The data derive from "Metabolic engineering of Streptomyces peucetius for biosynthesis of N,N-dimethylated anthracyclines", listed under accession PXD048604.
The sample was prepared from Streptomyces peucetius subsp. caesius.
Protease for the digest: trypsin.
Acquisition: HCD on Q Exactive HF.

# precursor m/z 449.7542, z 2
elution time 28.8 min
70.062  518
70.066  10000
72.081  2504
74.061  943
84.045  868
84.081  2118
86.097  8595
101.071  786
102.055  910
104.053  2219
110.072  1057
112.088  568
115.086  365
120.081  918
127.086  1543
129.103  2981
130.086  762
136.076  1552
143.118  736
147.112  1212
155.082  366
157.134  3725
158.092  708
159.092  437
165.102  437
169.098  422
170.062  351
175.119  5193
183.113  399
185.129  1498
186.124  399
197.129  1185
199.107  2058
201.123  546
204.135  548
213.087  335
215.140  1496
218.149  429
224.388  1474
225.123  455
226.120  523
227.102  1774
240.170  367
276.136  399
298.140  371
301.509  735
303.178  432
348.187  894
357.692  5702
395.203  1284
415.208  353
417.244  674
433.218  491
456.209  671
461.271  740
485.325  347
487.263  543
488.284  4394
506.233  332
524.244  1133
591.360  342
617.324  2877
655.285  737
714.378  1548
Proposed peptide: LAPEALER, high
Mods: none
Calculated mass: 897.4920 Da
Bond coverage: 5 of 7
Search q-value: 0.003
Protein: Ppx/GppA family phosphatase (OGH68_14240, A0ABY6I6R2)
Location: 50-57
Species: Streptomyces peucetius
Observed mass: 897.494 Da
Fragment annotation: Imm-P 70.066, Imm-L/I 86.097, y6^2 357.692, y1 175.119, y4 488.284, a2 157.134, y5 617.324, internal PE-28 199.107, internal PE 227.102, y6 714.378, b2 185.129, Imm-E 102.055, Imm-E-18 84.045, y1-17 158.092, y3 417.244, Imm-R-17 112.088, internal AP 169.098, internal APE 298.140